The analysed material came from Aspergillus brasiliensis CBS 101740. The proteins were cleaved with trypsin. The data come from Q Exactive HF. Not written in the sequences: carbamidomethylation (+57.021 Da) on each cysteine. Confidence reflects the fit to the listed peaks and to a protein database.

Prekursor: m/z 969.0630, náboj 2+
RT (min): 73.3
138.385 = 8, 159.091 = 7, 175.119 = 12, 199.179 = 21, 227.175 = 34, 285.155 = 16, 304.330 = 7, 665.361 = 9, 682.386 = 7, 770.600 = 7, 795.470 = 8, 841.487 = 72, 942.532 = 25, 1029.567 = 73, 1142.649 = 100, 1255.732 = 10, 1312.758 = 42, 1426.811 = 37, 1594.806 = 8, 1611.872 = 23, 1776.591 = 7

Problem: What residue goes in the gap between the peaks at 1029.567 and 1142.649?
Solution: The gap is 113.082, which matches leucine or isoleucine (L/I), residue mass 113.084.

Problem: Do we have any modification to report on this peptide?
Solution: Nope.

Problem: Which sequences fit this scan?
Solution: LLVGQNGILSTPAASNLIR
Match confidence: 0.99
Alternative assignments: none found

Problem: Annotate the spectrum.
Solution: 1142.649 y11, 1029.567 y10, 841.487 y8, 1312.758 y13, 1426.811 y14, 227.175 b2, 942.532 y9, 1611.872 y16, 199.179 a2, 285.155 internal VGQ, 175.119 y1, 1255.732 y12, 665.361 b7-NH3, 795.470 b8, 682.386 b7

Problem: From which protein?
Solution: Phosphoglucomutase (ASPBRDRAFT_26569, A0A1L9UWS2), residues 83 to 101.